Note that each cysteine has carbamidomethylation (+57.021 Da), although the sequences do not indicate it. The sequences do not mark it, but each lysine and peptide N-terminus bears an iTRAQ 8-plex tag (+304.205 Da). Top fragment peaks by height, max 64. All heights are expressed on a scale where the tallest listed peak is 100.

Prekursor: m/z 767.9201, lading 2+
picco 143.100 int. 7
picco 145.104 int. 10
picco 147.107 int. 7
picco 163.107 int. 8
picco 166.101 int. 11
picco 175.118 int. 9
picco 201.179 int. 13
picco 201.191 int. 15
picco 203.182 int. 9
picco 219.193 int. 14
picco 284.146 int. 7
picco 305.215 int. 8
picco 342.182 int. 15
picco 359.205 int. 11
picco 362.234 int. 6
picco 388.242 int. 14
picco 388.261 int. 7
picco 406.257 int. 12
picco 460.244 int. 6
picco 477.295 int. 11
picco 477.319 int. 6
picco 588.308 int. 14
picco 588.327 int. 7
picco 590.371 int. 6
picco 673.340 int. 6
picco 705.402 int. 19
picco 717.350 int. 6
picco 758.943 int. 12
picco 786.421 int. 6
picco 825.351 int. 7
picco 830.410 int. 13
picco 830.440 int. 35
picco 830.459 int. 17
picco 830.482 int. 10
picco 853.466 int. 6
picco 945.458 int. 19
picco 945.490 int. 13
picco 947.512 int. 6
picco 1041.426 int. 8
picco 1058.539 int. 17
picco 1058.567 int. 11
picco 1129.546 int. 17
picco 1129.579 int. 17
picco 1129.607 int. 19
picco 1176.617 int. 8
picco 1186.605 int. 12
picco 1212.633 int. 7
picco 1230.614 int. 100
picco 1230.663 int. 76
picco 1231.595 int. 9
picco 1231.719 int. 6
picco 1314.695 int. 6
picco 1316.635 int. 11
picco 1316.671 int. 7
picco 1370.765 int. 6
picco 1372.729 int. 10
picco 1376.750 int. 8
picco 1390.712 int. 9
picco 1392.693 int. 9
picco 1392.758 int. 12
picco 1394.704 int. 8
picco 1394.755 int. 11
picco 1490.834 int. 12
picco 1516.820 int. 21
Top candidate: TALDLEQTPSR (0.99)
Molecular formula: C58[13C]7H111N18[15N]O23
Calculated monoisotopic mass: 1533.8305 Da
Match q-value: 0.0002
Source protein: PROP1-like PPR domain-containing protein (LRPPRC, A0ABI7XU63)
Protein positions: 1139-1149
Taxon: Felis catus
Precursor neutral mass: 1533.826 Da
Assigned peaks:
  830.440 y_7+
  705.402 b_4+
  945.458 y_8+
  1129.579 y_10+
  1058.539 y_9+
  342.182 y_3-NH3+
  588.308 y_5+
  406.257 b_1+
  359.205 y_3+
  1058.567 b_7-NH3+
  477.295 b_2+
  175.118 y_1+
  1176.617 b_8+
  460.244 y_4+
  947.512 b_6+
  590.371 b_3+
  717.350 y_6+

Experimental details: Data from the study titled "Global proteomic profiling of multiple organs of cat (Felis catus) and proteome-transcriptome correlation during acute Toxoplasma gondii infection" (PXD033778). Species sampled: Felis catus. Conditions of this sample: time: 7 days post-infection. enzyme=trypsin. Mass spectrometer: TripleTOF 5600.